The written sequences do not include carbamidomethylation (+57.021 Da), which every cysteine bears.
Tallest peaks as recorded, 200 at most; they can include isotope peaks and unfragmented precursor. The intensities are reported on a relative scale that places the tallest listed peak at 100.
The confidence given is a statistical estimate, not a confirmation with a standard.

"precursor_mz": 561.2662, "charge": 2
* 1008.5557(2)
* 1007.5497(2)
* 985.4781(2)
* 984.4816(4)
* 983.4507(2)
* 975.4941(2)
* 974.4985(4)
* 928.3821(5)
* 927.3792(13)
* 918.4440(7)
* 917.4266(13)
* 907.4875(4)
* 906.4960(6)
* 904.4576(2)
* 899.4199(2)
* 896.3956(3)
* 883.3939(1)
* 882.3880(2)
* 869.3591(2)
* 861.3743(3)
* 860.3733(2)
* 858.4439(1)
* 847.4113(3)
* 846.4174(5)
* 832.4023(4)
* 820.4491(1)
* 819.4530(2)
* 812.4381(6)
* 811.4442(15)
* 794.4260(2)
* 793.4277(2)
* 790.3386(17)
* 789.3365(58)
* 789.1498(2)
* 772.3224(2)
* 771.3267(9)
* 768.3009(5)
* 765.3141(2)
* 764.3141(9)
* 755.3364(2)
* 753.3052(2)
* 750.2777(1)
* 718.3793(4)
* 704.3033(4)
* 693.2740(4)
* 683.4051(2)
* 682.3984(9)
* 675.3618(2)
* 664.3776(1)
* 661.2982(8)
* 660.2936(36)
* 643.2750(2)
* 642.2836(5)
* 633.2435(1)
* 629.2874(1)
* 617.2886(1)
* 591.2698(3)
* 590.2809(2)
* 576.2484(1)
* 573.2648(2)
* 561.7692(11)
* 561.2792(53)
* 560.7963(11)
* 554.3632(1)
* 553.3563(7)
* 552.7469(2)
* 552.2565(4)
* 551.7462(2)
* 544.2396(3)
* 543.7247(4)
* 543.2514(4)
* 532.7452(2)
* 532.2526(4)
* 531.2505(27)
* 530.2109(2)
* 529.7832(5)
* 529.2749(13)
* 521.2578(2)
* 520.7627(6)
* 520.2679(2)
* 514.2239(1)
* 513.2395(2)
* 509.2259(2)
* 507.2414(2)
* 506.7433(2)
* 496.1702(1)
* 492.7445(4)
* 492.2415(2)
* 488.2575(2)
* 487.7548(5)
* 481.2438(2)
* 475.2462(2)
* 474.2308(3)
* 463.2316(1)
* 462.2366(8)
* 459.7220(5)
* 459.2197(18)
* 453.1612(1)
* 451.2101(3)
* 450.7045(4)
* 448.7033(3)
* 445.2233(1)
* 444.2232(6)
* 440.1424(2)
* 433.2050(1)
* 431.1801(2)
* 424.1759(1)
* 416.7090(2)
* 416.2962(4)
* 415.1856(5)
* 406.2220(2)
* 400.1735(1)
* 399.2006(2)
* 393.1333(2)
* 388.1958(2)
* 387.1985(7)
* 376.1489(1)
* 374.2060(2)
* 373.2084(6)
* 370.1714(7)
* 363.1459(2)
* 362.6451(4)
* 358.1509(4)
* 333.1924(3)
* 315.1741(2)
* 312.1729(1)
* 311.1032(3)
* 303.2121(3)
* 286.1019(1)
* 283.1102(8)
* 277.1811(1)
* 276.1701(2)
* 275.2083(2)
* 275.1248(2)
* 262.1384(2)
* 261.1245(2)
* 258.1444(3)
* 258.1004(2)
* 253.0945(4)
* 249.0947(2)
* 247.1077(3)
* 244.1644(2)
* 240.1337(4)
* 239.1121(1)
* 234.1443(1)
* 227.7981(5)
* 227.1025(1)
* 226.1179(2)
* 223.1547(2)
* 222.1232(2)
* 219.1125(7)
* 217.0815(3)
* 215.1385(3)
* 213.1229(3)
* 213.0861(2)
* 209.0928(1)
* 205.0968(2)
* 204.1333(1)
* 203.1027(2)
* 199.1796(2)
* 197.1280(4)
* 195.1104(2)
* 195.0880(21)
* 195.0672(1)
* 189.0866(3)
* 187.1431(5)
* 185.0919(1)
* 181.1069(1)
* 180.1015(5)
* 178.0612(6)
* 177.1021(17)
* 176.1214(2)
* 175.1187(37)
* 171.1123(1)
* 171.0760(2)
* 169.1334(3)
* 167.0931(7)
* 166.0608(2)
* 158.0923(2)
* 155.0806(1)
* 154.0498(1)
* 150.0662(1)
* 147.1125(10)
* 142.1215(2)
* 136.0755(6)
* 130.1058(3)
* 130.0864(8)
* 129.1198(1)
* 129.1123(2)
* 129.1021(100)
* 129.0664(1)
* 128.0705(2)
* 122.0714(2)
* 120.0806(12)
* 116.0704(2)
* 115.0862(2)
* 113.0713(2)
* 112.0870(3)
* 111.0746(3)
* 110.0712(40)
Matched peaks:
ion	m/z
y7	789.3365
y1	175.1187
y6	660.2936
y5	531.2505
y8++	459.2197
y7 isotope	790.3386
a2	177.1021
y8	917.4266
imm(F)	120.0806
y7-H2O	771.3267
b4	462.2366
y6 isotope	661.2982
y3	387.1985
y3-NH3	370.1714
b4-H2O	444.2232
y8++ isotope	459.7220
y6-H2O	642.2836
y8-NH3++	450.7045
precursor-H2O++	552.2565
y5 isotope	532.2526
y4	474.2308
b3	333.1924
imm(R-NH3)	112.0870
y8-NH3++ isotope	451.2101
y1-NH3	158.0923
y1 isotope	176.1214
b2	205.0968
b5-H2O	573.2648
y5-H2O	513.2395
imm(R)	129.1123
y8-H2O	899.4199
y5-NH3	514.2239
b4-H2O isotope	445.2233
Call: GFKEEGSPDR, probability 99%
Mods: none
Monoisotopic mass: 1120.5149 Da
Precursor mass error: +2.6 ppm
Share of listed intensity explained: 32%
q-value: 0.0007
Organism: Mus musculus

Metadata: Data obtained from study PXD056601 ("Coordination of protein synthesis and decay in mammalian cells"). Sample source (organism): Mus musculus. Proteins were subjected to digestion with trypsin. How were the spectra acquired? On Orbitrap Exploris 480, using HCD.